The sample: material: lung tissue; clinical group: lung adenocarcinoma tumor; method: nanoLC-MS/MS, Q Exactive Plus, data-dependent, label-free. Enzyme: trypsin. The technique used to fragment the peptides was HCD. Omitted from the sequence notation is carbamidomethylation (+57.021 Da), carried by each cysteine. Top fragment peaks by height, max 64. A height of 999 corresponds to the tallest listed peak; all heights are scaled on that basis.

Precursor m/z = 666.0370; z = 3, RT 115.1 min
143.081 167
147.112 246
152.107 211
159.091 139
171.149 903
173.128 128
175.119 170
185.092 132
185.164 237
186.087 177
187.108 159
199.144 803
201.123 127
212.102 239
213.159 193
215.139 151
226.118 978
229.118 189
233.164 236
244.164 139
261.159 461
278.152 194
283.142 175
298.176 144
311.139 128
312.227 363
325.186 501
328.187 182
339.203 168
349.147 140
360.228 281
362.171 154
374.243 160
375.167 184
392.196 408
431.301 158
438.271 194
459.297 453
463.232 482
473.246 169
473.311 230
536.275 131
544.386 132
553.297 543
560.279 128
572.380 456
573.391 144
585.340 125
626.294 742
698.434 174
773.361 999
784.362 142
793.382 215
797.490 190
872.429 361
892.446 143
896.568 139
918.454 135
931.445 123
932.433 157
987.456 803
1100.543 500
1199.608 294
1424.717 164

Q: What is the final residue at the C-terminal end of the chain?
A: Lysine, K.

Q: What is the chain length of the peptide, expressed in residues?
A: A total of 17 residues.

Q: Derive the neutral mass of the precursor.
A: The neutral mass is 1995.089 Da, from (m/z − 1.00728) × 3.

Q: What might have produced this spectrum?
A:
1. VVIFLPQVLDVFYANMK [99%]

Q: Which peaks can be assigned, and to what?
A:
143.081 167 ?
147.112 246 y(1)
152.107 211 ?
159.091 139 ?
171.149 903 a(2)
173.128 128 ?
175.119 170 ?
185.092 132 ?
185.164 237 internal VI-CO
186.087 177 internal AN
187.108 159 ?
199.144 803 b(2)
201.123 127 internal LD-CO
212.102 239 ?
213.159 193 internal VI
215.139 151 ?
226.118 978 internal PQ
229.118 189 internal LD
233.164 236 internal IF-CO
244.164 139 ?
261.159 461 internal IF
278.152 194 y(2)
283.142 175 internal FY-CO
298.176 144 ?
311.139 128 internal FY
312.227 363 b(3)
325.186 501 internal PQV
328.187 182 internal VLD
339.203 168 internal LPQ
349.147 140 internal YAN
360.228 281 internal VIF
362.171 154 internal DVF
374.243 160 internal IFL
375.167 184 y(3)-NH3
392.196 408 y(3)
431.301 158 a(4)
438.271 194 internal LPQV
459.297 453 b(4)
463.232 482 y(4)
473.246 169 ?
473.311 230 internal VIFL
536.275 131 ?
544.386 132 a(5)
553.297 543 internal PQVLD
560.279 128 ?
572.380 456 b(5)
573.391 144 ?
585.340 125 ?
626.294 742 y(5)
698.434 174 ?
773.361 999 y(6)
784.362 142 ?
793.382 215 ?
797.490 190 b(7)
872.429 361 y(7)
892.446 143 ?
896.568 139 ?
918.454 135 ?
931.445 123 ?
932.433 157 ?
987.456 803 y(8)
1100.543 500 y(9)
1199.608 294 y(10)
1424.717 164 y(12)

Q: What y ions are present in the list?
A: y1, y2, y3, y4, y5, y6, y7, y8, y9, y10 and y12.

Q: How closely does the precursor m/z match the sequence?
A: The mass error is -0.6 ppm, as the calculated m/z is 666.0374.